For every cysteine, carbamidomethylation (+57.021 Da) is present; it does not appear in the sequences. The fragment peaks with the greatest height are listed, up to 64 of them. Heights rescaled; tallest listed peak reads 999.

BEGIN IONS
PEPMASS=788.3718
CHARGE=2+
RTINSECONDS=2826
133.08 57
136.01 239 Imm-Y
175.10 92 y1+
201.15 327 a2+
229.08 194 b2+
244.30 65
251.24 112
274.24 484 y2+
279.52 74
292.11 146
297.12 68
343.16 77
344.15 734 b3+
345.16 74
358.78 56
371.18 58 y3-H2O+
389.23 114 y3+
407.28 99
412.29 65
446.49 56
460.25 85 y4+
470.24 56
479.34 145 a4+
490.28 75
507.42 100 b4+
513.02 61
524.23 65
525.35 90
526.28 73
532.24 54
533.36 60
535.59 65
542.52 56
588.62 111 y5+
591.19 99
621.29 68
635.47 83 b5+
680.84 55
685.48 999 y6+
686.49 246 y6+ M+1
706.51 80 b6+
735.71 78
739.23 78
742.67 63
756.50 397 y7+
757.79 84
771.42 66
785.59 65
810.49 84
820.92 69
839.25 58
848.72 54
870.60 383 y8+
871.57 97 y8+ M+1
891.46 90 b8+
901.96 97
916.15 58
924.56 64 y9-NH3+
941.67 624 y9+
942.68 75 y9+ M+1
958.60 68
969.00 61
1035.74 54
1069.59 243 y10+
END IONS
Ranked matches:
1. DLDYQANAPQADVR | 0.99
Elemental formula: C66H102N20O25 | Monoisotopic mass: 1574.7325 Da | Bonds covered: 12 of 13 | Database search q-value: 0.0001 | Precursor neutral mass: 1574.729 Da | Order not fixed by the main ion series: D1-L2

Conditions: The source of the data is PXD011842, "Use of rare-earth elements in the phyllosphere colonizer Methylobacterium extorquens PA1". Species of origin: Methylorubrum extorquens PA1. The sample: strain: PA1; material: bacterial cells. Digested with trypsin. Fragmentation was carried out by HCD, with Orbitrap Fusion as the instrument. Low-resolution MS/MS; allow 0.5 m/z on fragment masses.